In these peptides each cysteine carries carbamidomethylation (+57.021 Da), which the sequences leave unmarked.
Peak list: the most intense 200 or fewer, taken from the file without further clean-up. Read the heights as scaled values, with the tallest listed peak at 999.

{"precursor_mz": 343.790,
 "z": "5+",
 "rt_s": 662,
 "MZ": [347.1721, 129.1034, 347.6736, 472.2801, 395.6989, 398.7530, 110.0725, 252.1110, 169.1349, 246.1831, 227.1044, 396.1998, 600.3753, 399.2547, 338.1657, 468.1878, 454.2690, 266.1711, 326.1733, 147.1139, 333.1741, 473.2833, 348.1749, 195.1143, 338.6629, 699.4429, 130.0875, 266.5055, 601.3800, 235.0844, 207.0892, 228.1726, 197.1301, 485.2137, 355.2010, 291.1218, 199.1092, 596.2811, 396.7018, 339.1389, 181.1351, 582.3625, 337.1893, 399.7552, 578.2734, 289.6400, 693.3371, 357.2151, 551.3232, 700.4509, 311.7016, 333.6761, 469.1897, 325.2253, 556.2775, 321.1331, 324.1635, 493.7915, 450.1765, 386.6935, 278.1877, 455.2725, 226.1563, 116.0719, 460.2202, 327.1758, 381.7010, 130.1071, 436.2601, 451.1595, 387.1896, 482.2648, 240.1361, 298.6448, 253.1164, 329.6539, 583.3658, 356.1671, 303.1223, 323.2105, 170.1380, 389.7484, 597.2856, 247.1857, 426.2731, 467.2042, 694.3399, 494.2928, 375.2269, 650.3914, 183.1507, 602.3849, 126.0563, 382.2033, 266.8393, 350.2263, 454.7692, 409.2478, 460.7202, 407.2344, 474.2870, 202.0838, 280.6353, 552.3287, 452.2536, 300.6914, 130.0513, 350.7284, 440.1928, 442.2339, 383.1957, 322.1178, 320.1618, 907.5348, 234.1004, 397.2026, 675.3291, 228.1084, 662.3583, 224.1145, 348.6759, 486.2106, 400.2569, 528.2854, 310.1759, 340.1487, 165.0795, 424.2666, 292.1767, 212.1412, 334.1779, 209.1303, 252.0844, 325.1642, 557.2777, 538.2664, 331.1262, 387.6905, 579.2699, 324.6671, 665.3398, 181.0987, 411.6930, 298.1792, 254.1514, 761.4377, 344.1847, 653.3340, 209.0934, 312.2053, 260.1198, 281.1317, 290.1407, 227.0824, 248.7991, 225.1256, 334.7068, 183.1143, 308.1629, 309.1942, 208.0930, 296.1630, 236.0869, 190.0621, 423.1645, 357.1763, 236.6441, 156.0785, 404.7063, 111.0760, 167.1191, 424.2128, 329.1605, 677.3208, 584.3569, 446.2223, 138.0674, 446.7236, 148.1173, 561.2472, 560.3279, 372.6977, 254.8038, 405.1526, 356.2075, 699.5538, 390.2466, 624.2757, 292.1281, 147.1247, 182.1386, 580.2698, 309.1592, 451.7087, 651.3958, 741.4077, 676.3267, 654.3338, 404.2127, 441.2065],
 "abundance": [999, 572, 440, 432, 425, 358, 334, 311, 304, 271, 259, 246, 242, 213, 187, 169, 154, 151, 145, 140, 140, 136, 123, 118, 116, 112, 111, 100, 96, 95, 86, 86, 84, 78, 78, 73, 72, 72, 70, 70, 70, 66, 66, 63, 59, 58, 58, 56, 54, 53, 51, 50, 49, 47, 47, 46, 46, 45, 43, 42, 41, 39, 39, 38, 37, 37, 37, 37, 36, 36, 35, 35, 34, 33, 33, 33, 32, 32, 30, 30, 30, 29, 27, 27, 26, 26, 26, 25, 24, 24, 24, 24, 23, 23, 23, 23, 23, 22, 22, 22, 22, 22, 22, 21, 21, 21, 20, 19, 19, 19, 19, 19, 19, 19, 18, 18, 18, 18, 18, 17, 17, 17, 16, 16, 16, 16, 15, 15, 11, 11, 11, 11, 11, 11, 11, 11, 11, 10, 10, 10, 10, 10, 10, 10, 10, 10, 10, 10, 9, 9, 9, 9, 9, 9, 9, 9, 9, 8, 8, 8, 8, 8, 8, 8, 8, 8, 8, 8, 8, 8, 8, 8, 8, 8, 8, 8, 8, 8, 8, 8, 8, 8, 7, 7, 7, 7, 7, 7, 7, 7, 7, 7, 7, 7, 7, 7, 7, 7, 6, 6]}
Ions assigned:
- y1 +K, 147.1139
- y2 +V, 246.1831
- y3 +E, 375.2269
- y4 +P, 472.2801
- y4 2+, 236.6441
- y5 +K, 600.3753
- y5 2+, 300.6914
- y6 +V, 699.4429
- y6 2+, 350.2263
- y7 2+ +P, 398.7530
- y7 3+, 266.1711
- y10 2+ +PPE, 560.3279
- b2 +HN, 252.1110
- b4 +SE, 468.1878
- b5 +K, 596.2811
- b5 2+, 298.6448
- b6 +P, 693.3371
- b6 2+, 347.1721
- b7 2+ +P, 395.6989
- b8 2+ +E, 460.2202
- y1-H2O, 129.1034
- y1-NH3, 130.0875
- y2-H2O, 228.1726
- y3-H2O, 357.2151
- y4-H2O, 454.2690
- y5-H2O, 582.3625
- y5-NH3 2+, 292.1767
- y7-H2O 2+, 389.7484
- y8-H2O, 907.5348
- y10-H2O 2+, 551.3232
- b2-H2O, 234.1004
- b2-NH3, 235.0844
- b3-H2O, 321.1331
- b3-NH3, 322.1178
- b4-H2O, 450.1765
- b4-NH3, 451.1595
- b5-H2O, 578.2734
- b5-H2O 2+, 289.6400
- b6-H2O, 675.3291
- b6-H2O 2+, 338.1657
- b7-H2O 2+, 386.6935
- b7-NH3 2+, 387.1896
- b8-NH3 2+, 451.7087
- a2, 224.1145
- a4, 440.1928
- a6, 665.3398
- int PP-CO, 167.1191
- int PV-CO, 169.1349
- int PP, 195.1143
- int PV, 197.1301
- int PE-CO, 199.1092
- int NS, 202.0838
- int PE-H2O, 209.0934
- int KP, 226.1563
- int PE, 227.1044
- int EPV-H2O, 308.1629
- int KPP, 323.2105
- int PVK, 325.2253
- int EPV, 326.1733
- int NSE, 331.1262
- int EKP-H2O, 337.1893
- int EKP, 355.2010
- int SEKP, 442.2339
- int EKPP, 452.2536
- int PVKPEV, 650.3914
- H immonium, 110.0725
- H immonium M+1, 111.0760
- y1-H2O M+1, 130.1071
- y1 M+1, 148.1173
- int PV-CO M+1, 170.1380
- int PE M+1, 228.1084
- b2-NH3 M+1, 236.0869
- y2 M+1, 247.1857
- b2 M+1, 253.1164
- y7 3+ M+1, 266.5055
- y7 3+ M+2, 266.8393
- b5-H2O 2+ M+1, 290.1407
- int EPV M+1, 327.1758
- b6 2+ M+1, 347.6736
- b6 2+ M+2, 348.1749
- b6 2+ M+3, 348.6759
- y6 2+ M+1, 350.7284
- int EKP M+1, 356.2075
- b7-NH3 2+ M+1, 387.6905
- y7-H2O 2+ M+1, 390.2466
- b7 2+ M+1, 396.1998
- b7 2+ M+2, 396.7018
- b7 2+ M+3, 397.2026
- y7 2+ M+1, 399.2547
- y7 2+ M+2, 399.7552
- y7 2+ M+3, 400.2569
- y4-H2O M+1, 455.2725
- b8 2+ M+1, 460.7202
- b4 M+1, 469.1897
- y4 M+1, 473.2833
- y4 M+2, 474.2870
- y5-H2O M+1, 583.3658
- b5 M+1, 597.2856
- y5 M+1, 601.3800
- y5 M+2, 602.3849
- int PVKPEV M+1, 651.3958
- b6-H2O M+1, 676.3267
- b6 M+1, 694.3399
- y6 M+1, 700.4509
Top candidate: HNSEKPPEPVKPEVK
Chance of being right: 99%
Next best: none
Formula: C76H123N21O24 | Calculated mass: 1713.9050 Da

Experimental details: The sample under study is from Homo sapiens. Protease used: trypsin. Fragmented by HCD.